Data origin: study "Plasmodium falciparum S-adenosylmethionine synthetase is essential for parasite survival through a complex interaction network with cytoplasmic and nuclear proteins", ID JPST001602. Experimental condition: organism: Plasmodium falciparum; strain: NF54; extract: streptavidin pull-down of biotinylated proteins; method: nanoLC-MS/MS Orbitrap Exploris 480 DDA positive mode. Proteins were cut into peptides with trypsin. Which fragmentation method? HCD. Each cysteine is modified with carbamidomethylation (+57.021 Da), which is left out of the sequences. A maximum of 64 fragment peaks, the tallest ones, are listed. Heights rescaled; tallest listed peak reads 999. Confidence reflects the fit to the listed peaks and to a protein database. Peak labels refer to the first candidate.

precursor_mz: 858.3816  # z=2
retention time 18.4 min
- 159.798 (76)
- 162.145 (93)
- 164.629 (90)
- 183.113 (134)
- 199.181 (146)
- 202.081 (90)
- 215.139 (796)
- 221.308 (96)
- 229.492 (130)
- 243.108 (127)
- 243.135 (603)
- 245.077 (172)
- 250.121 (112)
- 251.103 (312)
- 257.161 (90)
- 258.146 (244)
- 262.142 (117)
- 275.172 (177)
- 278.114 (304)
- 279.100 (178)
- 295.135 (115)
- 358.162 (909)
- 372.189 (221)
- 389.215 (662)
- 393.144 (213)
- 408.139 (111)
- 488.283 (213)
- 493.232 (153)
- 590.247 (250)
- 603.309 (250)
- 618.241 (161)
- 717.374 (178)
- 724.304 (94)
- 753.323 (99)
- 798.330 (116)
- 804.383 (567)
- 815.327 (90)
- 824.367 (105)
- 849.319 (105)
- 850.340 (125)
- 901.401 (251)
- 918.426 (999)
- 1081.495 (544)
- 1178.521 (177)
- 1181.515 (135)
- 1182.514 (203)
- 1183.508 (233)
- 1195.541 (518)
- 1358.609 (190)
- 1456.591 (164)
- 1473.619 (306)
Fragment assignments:
* 202.081 = int NS
* 215.139 = a2
* 243.108 = int NQ
* 243.135 = b2
* 245.077 = int ED
* 250.121 = int YN-CO
* 251.103 = int DY-CO
* 257.161 = y2-H2O
* 258.146 = y2-NH3
* 275.172 = y2
* 278.114 = int YN
* 279.100 = int DY
* 358.162 = b3
* 372.189 = y3-NH3
* 389.215 = y3
* 393.144 = int DYN
* 408.139 = int EDY
* 488.283 = y4
* 603.309 = y5
* 618.241 = b5-NH3
* 798.330 = b6
* 804.383 = y7
* 901.401 = y8-NH3
* 918.426 = y8
* 1081.495 = y9
* 1178.521 = y10-NH3
* 1195.541 = y10
* 1358.609 = y11
* 1456.591 = y12-NH3
* 1473.619 = y12
Interpretation: LEDYNYNSNDVNQK
Chance of being right: 99%
Modifications: none | Molecular formula: C72H106N20O29 | Monoisotopic mass: 1714.7435 Da | Error: +3.0 ppm | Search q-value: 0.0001 | Observed mass: 1714.749 Da